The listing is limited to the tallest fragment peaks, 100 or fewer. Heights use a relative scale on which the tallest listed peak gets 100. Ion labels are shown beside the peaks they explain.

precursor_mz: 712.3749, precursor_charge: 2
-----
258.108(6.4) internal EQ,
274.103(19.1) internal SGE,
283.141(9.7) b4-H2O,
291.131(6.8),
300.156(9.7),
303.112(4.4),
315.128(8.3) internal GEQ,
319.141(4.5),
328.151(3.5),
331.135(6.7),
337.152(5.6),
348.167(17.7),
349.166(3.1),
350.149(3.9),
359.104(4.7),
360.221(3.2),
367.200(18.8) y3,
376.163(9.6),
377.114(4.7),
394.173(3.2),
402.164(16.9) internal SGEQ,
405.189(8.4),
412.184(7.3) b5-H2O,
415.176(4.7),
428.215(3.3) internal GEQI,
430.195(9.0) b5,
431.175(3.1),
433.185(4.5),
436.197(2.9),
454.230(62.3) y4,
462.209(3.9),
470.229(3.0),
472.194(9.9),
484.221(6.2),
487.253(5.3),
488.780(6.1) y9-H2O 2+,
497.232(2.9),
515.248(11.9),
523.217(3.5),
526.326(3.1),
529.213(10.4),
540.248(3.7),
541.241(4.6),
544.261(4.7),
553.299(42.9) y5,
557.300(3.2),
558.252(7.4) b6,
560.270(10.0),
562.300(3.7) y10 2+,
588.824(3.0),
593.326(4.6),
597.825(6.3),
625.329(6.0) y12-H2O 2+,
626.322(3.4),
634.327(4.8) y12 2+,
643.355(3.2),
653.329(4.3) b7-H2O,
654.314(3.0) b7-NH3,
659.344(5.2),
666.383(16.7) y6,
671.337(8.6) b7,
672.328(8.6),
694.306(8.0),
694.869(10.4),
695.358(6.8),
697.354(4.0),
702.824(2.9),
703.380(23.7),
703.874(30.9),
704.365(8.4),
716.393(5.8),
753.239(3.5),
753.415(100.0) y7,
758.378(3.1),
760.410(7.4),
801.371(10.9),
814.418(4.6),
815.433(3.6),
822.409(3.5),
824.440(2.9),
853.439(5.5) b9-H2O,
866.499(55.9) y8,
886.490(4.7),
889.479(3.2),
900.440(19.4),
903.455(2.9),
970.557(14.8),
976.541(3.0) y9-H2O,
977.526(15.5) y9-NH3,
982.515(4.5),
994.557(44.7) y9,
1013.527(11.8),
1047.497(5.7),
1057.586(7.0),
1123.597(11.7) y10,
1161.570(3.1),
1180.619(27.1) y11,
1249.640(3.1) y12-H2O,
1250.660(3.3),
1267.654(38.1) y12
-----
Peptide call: GVSGEQISIVSYGK
Match confidence: very high, 99%
PTMs: none
Formula: C62H102N16O22
Monoisotopic mass: 1422.7355 Da
Observed mass: 1422.735 Da
Order not shown by the fragments: G1-V2, Y12-K14

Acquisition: The sample was digested using trypsin. Fragmentation: HCD; instrument: Orbitrap Exploris 480.